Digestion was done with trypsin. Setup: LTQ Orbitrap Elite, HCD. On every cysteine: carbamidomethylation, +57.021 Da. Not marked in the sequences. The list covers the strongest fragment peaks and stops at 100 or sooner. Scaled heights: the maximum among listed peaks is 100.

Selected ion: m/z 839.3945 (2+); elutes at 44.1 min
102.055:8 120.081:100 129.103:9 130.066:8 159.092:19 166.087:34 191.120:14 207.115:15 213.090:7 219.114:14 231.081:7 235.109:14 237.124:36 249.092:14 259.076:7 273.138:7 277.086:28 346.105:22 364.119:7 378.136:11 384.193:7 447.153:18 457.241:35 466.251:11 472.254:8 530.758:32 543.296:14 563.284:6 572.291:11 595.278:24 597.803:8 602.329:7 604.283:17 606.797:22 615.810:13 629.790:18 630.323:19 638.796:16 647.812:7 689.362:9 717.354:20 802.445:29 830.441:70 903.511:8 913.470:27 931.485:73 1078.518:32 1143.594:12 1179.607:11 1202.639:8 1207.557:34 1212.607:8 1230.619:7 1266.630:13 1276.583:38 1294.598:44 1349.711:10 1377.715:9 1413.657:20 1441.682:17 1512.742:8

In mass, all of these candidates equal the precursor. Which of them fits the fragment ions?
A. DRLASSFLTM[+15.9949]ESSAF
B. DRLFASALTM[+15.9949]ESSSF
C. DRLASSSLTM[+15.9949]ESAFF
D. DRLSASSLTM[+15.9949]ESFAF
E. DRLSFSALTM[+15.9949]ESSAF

Choice D (DRLSASSLTM[+15.9949]ESFAF). Matches among the b and y ions: 5 for A, 1 for B, 13 for C, 16 for D and 4 for E.

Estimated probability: 99%
What each peak is: 120.081 immonium F, 931.485 b9, 830.441 b8, 1294.598 b12, 1276.583 b12-18, 237.124 y2, 457.241 b9-18(2+), 166.087 y1, 1207.557 b11, 1078.518 b10, 530.758 b10-18(2+), 802.445 a8, 277.086 int M[+15.9949]E, 913.470 b9-18, 595.278 b11-18(2+), 346.105 int M[+15.9949]ES-18, 717.354 b7, 630.323 b6, 604.283 b11(2+), 1441.682 b13, 638.796 b12-18(2+), 207.115 int SF-28, 219.114 y2-18, 235.109 int SF, 543.296 b5, 249.092 int TM[+15.9949], 378.136 int TM[+15.9949]E, 466.251 b9(2+), 689.362 a7, 102.055 immonium E, 472.254 b4, 602.329 a6, 259.076 int M[+15.9949]E-18, 364.119 int M[+15.9949]ES, 647.812 b12(2+), 231.081 int TM[+15.9949]-18, 384.193 y3